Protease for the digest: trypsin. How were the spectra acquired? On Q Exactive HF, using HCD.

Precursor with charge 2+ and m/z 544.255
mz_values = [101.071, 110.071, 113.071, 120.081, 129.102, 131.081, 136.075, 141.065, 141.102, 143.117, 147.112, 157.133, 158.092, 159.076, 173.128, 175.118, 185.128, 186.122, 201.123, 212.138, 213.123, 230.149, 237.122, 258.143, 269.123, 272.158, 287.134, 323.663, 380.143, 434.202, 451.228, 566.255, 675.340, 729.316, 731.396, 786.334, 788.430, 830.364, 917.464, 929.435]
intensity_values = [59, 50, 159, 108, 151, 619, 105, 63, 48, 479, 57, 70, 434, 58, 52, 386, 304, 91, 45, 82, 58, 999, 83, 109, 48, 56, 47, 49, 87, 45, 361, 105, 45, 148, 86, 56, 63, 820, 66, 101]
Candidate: (cam)-TVTYDFER
ID confidence: 85%
Modified residues: carbamidomethylation on the N-terminus | Chemical formula: C48H70N12O17 | Backbone bonds with an ion: 6 of 7 | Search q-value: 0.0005 | Stretches of unproven order: F6-E7
Annotated peaks: F immonium (120.081), a1 (131.081), Y immonium (136.075), y1-17 (158.092), b1 (159.076), internal-VT-28 (173.128), y1 (175.118), internal-VT (201.123), a2 (230.149), b2 (258.143), y2-17 (287.134), internal-TYD (380.143), y3-17 (434.202), y3 (451.228), y4 (566.255), y5 (729.316), y6 (830.364), y7 (929.435)